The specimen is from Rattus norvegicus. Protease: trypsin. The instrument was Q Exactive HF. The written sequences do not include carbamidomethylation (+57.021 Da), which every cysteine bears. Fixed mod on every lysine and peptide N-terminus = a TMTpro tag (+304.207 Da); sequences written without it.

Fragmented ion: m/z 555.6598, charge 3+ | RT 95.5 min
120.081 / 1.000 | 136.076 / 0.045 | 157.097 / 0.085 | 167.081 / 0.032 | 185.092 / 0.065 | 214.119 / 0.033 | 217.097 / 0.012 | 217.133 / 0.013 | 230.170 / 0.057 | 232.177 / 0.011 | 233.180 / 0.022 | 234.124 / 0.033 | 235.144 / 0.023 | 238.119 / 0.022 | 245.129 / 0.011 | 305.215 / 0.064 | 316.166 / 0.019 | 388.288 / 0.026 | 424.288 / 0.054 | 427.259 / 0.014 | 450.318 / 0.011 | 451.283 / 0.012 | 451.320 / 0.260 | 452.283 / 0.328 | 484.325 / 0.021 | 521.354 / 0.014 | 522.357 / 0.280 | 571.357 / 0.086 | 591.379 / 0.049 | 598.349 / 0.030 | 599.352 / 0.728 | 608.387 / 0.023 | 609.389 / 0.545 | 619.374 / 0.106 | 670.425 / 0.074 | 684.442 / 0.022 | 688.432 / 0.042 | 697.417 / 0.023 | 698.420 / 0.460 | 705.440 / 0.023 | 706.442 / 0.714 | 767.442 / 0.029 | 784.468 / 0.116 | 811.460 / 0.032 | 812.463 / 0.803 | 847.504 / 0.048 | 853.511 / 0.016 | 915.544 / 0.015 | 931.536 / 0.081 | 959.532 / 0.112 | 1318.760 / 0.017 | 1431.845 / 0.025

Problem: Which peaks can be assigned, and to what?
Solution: y1 at 451.320, y2 at 522.357, y3 at 609.389, y4 at 706.442, y5 at 853.511, y5^2+ at 427.259, b1 at 452.283, b2 at 599.352, b3 at 698.420, b4 at 812.463, b5 at 959.532, y3-H2O at 591.379, y4-H2O at 688.432, y8-H2O^2+ at 598.349, a1 at 424.288, a2 at 571.357, a3 at 670.425, a4 at 784.468, a5 at 931.536, internal-PS-CO at 157.097, internal-PS-H2O at 167.081, internal-PS at 185.092, internal-VN at 214.119, internal-FP-CO at 217.133, internal-FP at 245.129, immonium F at 120.081, cleaved tag at 305.215

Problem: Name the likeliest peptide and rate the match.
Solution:
1. FFVNFPSAK: confident, 99%